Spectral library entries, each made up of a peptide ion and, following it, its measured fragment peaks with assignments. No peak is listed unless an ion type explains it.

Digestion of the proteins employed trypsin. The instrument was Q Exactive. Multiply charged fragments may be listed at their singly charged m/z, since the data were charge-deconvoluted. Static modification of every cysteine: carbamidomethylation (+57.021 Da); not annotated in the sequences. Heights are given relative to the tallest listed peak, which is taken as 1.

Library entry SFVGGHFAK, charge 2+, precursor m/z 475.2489
110.07 : 0.06 imm(H)
120.08 : 0.18 imm(F)
129.10 : 0.03 y1-H2O
130.09 : 0.04 y1-NH3
147.11 : 0.05 y1
207.11 : 1.00 a2
235.11 : 0.24 b2
252.11 : 0.10 internal GGH
257.14 : 0.02 internal HF-CO
285.13 : 0.03 internal HF
351.18 : 0.05 internal VGGH
358.19 : 0.02 y7(2+)
365.22 : 0.04 y3
399.17 : 0.07 internal GGHF
559.30 : 0.04 y5
616.32 : 0.30 y6
715.38 : 0.17 y7
Confidence in the match: very strong

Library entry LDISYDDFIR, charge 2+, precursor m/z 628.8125
112.09 : 0.04 imm(R-NH3)
120.08 : 0.35 imm(F)
136.08 : 0.35 imm(Y)
158.09 : 0.06 y1-NH3
175.12 : 0.38 y1
201.12 : 0.64 a2
223.11 : 0.07 internal SY-CO
229.12 : 0.44 b2
251.10 : 0.05 internal SY
271.17 : 0.07 y2-NH3
288.20 : 0.09 y2
298.14 : 0.05 internal DIS-H2O
316.15 : 0.05 internal DIS
342.20 : 0.03 b3
435.27 : 0.36 y3
550.30 : 0.38 y4
665.32 : 0.26 y5
828.38 : 0.46 y6
915.41 : 1.00 y7
1028.50 : 0.32 y8
1143.53 : 0.08 y9
Confidence in the match: very strong

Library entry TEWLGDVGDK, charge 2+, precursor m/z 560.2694
102.05 : 0.04 imm(E)
129.10 : 0.11 y1-H2O
130.09 : 0.07 y1-NH3
147.11 : 0.15 y1
159.09 : 1.00 imm(W)
203.10 : 0.76 a2
231.10 : 0.47 b2
262.14 : 0.10 y2
272.12 : 0.06 internal GDV
272.17 : 0.14 internal WL-CO
286.14 : 0.12 internal LGD
300.17 : 0.08 internal WL
319.16 : 0.26 y3
417.17 : 0.06 b3
418.23 : 0.36 y4
436.71 : 0.07 y8-NH3(2+)
472.21 : 0.03 internal WLGD
533.25 : 0.06 y5
590.27 : 0.63 y6
703.36 : 0.46 y7
889.43 : 0.40 y8
Confidence in the match: very strong

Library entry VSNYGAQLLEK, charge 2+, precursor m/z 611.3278
101.07 : 0.19 imm(Q)
129.06 : 0.07 internal GA
129.10 : 0.23 y1-H2O
130.09 : 0.11 y1-NH3
136.08 : 0.42 imm(Y)
147.11 : 0.27 y1
159.11 : 0.46 a2
169.10 : 0.07 b2-H2O
187.11 : 0.33 b2
199.18 : 0.07 internal LL-CO
202.08 : 0.38 internal SN
221.09 : 0.05 internal YG
227.18 : 0.05 internal LL
250.12 : 0.55 internal NY-CO
257.12 : 0.24 internal GAQ
258.15 : 0.25 y2-H2O
276.16 : 0.15 y2
278.11 : 0.08 internal NY
283.14 : 0.18 b3-H2O
301.15 : 0.20 b3
365.14 : 0.10 internal SNY
370.21 : 0.22 internal GAQL
389.24 : 0.16 y3
502.32 : 0.21 y4
613.35 : 0.05 y5-NH3
630.38 : 0.14 y5
701.42 : 0.17 y6
758.44 : 1.00 y7
921.50 : 0.37 y8
1035.53 : 0.12 y9
1122.56 : 0.25 y10
Confidence in the match: very strong